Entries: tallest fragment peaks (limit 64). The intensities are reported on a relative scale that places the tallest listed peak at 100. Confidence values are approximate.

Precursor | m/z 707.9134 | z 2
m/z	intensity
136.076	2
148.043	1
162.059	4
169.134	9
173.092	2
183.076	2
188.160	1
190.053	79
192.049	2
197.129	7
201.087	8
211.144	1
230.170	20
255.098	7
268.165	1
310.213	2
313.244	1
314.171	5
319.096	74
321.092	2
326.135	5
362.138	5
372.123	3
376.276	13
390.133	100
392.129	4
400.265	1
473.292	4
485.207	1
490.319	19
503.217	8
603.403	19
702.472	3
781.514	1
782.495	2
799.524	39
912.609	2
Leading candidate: [Acetyl]-M[Oxidation]EALIPVINK[TMT6plex]
Match confidence: 0.99
Mods: acetylation on the N-terminus, oxidation on M1 and a TMT 6/10/11-plex tag on K10; Calculated monoisotopic mass: 1413.8104 Da; Explained intensity: 97%; Backbone bonds with an ion: 9 of 9; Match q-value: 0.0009; From protein: Dynamin-1-like protein (Dnm1l, Q8K1M6); Organism: Mus musculus; Precursor neutral mass: 1413.812 Da; Residues whose order the peaks leave open: none
Peaks accounted for:
| m/z | ion |
|---|---|
| 162.059 | a1 |
| 169.134 | internal-PV-CO |
| 173.092 | internal-EA-CO |
| 183.076 | internal-EA-H2O |
| 190.053 | b1 |
| 197.129 | internal-PV |
| 201.087 | internal-EA |
| 211.144 | internal-IP |
| 230.170 | whole tag |
| 255.098 | b2-CH4SO |
| 310.213 | internal-IPV |
| 314.171 | internal-EAL |
| 319.096 | b2 |
| 326.135 | b3-CH4SO |
| 362.138 | a3 |
| 372.123 | b3-H2O |
| 376.276 | y1 |
| 390.133 | b3 |
| 400.265 | y5 2+ |
| 473.292 | y2-NH3 |
| 485.207 | b4-H2O |
| 490.319 | y2 |
| 503.217 | b4 |
| 603.403 | y3 |
| 702.472 | y4 |
| 782.495 | y5-NH3 |
| 799.524 | y5 |
| 912.609 | y6 |

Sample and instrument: Derived from Mus musculus. Sample details: strain: C57BL/6 background; material: tibialis anterior muscle; health: mixed: healthy and Duchenne muscular dystrophy models; time: 80 weeks of age; multiplexed genotypes: wild type, mdx, mdx52 (3 mice each); fraction: IEF fraction 12. Cleaved with trypsin. Instrument: Q Exactive, HCD.